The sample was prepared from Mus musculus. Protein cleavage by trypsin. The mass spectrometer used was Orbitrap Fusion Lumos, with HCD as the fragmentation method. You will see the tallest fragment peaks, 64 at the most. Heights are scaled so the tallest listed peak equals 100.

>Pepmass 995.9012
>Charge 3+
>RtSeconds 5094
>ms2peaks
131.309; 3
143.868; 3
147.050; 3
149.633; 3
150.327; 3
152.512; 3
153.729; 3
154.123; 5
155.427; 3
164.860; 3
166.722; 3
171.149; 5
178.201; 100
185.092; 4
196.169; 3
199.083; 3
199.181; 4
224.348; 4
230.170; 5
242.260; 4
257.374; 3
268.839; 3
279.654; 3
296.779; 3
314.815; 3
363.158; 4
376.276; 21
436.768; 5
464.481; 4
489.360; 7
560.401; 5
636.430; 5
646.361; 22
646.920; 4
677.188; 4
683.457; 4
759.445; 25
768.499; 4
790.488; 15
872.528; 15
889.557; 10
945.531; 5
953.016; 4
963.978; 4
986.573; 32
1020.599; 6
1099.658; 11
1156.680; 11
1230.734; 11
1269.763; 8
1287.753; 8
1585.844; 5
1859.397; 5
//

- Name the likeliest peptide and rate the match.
  [TMT6plex]-SITDIINIGIGGSDLGPLMVTEALK[TMT6plex]
Assignment confidence: 99%
Could also be: none

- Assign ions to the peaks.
  376.28: y1, 489.36: y2, 560.40: y3, 790.49: y5, 889.56: y6, 1020.60: y7, 1230.73: y9, 1287.75: y10, 646.36: b4, 759.45: b5, 872.53: b6, 986.57: b7, 1099.66: b8, 1156.68: b9, 1269.76: b10, 436.77: y6-NH3 2+, 230.17: whole tag

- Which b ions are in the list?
  b4, b5, b6, b7, b8, b9 and b10.